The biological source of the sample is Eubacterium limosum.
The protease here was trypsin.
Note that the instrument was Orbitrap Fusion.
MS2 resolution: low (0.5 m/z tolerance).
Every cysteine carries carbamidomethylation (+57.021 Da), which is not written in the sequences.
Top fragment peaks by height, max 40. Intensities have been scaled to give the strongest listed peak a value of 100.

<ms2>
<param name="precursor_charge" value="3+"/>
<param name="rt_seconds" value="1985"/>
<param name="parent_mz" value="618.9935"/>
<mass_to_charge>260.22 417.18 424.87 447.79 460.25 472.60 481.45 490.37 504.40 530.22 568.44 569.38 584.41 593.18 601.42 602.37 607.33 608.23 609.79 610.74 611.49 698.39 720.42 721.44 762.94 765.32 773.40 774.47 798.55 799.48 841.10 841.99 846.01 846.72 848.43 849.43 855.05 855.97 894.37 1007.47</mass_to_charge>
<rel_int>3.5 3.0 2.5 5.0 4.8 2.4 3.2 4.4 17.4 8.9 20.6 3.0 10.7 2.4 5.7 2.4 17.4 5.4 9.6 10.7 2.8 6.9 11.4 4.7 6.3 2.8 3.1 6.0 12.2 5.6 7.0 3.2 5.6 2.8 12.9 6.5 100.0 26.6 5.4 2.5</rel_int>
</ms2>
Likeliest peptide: EHLEAGQELQIFEAIK (99%)
Formula: C83H131N21O27
Precursor mass error: +3.4 ppm
Cleavages seen: 10 of 15
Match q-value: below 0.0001
Order taken from the database: E1-G6
Marked peaks: y2+ at 260.22, y7++ at 424.87, b8++ at 447.79, y4+ at 460.25, y8++ at 481.45, b9++ at 504.40, b10++ at 568.44, y5+ at 607.33, y5+ iso1 at 608.23, y10++ at 609.79, b12++ at 698.39, y6+ at 720.42, y6+ iso1 at 721.44, b13++ at 762.94, b7+ at 765.32, b14++ at 798.55, y7+ at 848.43, y7+ iso1 at 849.43, b15++ at 855.05, b8+ at 894.37, b9+ at 1007.47